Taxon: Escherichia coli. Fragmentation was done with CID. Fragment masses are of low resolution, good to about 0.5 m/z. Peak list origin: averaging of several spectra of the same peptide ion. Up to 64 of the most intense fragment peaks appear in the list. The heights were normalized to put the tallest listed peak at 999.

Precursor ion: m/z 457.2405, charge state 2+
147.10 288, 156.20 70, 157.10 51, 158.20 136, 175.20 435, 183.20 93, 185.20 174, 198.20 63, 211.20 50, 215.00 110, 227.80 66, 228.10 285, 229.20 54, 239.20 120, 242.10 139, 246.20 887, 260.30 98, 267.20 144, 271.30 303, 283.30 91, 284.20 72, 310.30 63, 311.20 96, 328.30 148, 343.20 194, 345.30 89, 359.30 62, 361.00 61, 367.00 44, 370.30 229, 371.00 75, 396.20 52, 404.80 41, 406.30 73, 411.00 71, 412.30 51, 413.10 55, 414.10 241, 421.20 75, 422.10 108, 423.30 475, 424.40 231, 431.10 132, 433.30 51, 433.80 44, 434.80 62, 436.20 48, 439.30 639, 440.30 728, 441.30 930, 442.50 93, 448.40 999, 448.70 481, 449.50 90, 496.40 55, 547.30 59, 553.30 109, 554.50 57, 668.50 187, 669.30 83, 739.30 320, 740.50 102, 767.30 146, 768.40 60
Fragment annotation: {"y3 +IVK": 359.30, "y4 +H": 496.40, "y5 +G": 553.30, "y6 +D": 668.50, "y7 +A": 739.30, "y7^2": 370.30, "y8^2 +S": 414.10, "b2 +SS": 175.20, "b8": 767.30, "b3-18": 228.10, "b4-18": 343.20, "y1 or a2": 147.10, "y2 or b3": 246.20, "precursor-18^2": 448.40, "b8+i": 768.40}
Candidate: SSADGHIVK [high]
Share of listed intensity explained: 38%
Bonds covered: 7 of 8
Protein: Uncharacterized protein YrdD (yrdD, P45771)
Position in protein: 49-57
Organism: Escherichia coli